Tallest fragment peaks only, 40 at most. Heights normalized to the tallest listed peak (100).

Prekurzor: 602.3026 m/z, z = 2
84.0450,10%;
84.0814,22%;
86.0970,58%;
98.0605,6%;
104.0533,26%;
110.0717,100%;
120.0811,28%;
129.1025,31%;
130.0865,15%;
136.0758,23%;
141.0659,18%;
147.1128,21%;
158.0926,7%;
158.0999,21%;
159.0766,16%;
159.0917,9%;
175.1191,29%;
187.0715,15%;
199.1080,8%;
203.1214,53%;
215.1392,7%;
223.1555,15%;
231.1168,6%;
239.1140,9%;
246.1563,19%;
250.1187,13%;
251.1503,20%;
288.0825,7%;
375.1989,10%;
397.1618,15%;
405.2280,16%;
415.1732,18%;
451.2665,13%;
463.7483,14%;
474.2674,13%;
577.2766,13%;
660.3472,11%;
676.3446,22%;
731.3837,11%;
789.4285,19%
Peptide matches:
1. NYHLVGDVMR (99%)
Molecular formula: C52H82N16O15S
Theoretical neutral mass: 1202.5866 Da
Precursor error: +3.3 ppm
Backbone bonds with an ion: 6 of 9
Observed mass: 1202.591 Da
Marked peaks: [(86.0970, "imm. L/I"), (104.0533, "imm. M"), (110.0717, "imm. H"), (136.0758, "imm. Y"), (158.0926, "y1-NH3"), (175.1191, "y1"), (203.1214, "internal VM-CO"), (223.1555, "internal HL-CO"), (231.1168, "internal VM"), (250.1187, "a2"), (251.1503, "internal HL"), (397.1618, "b3-H2O"), (405.2280, "y3"), (415.1732, "b3"), (463.7483, "y8^2"), (577.2766, "y5"), (676.3446, "y6"), (789.4285, "y7")]

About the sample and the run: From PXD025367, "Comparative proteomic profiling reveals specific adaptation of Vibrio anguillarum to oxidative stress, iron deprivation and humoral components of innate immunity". Source organism: Vibrio anguillarum. Protease used: trypsin. Acquired on Q Exactive with HCD.